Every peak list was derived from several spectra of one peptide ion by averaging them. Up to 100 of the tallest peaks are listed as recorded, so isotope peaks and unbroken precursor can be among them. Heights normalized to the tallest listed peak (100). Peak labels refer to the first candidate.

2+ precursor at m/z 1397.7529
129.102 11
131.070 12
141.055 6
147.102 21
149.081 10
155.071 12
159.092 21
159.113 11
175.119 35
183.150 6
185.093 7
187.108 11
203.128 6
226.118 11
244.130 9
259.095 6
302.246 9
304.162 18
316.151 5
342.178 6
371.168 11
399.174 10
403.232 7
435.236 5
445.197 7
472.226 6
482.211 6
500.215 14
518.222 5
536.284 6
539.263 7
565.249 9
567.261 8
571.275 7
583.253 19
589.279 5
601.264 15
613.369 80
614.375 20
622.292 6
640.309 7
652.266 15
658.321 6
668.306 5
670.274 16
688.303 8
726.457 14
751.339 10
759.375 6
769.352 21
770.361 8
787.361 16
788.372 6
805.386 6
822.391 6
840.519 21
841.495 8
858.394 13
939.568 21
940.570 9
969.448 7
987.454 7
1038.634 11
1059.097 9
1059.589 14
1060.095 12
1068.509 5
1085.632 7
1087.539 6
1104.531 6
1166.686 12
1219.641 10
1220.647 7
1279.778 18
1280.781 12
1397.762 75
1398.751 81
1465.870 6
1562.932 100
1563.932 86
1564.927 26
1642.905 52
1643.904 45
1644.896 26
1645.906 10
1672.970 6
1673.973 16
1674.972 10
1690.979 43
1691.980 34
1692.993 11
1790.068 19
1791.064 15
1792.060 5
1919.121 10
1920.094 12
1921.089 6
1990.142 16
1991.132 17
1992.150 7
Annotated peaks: 159.092: immonium W | 159.113: int. SV-CO | 175.119: y1+ | 185.093: int. PS | 187.108: int. SV | 226.118: int. QP | 304.162: y2+ | 399.174: b3-H2O+ | 403.232: y3+ | 500.215: b4-H2O+ | 518.222: b4+ | 601.264: b5-H2O+ | 613.369: y5+ | 614.375: y5+ M+1 | 688.303: b6-H2O+ | 726.457: y6+ | 787.361: b7-H2O+ | 788.372: b7-H2O+ M+1 | 805.386: b7+ | 840.519: y7+ | 858.394: b8-H2O+ | 939.568: y8+ | 940.570: y8+ M+1 | 987.454: b9-H2O+ | 1038.634: y9+ | 1104.531: b10+ | 1166.686: y10+ | 1279.778: y11+ | 1280.781: y11+ M+1 | 1397.762: parent++ | 1465.870: y13+ | 1562.932: y14+ | 1563.932: y14+ M+1 | 1564.927: y14+ M+2 | 1672.970: y15-H2O+ | 1673.973: y15-NH3+ | 1674.972: y15-NH3+ M+1 | 1690.979: y15+ | 1691.980: y15+ M+1 | 1692.993: y15+ M+2 | 1790.068: y16+ | 1791.064: y16+ M+1 | 1792.060: y16+ M+2 | 1919.121: y17+ | 1920.094: y17+ M+1 | 1921.089: y17+ M+2 | 1990.142: y18+ | 1991.132: y18+ M+1 | 1992.150: y18+ M+2
Best candidate: ETWTTSVAEVQPSVLQVVNLPLVER
Certainty: confident
Modified residues: none
Elemental formula: C125H204N32O40
Intensity explained: 61%
Backbone bonds with an ion: 17 of 24
Order not shown by the fragments: E1-T4, T5-V7, S13-V14, P21-L22

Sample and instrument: Sample origin: Escherichia coli. Fragmentation technique: HCD.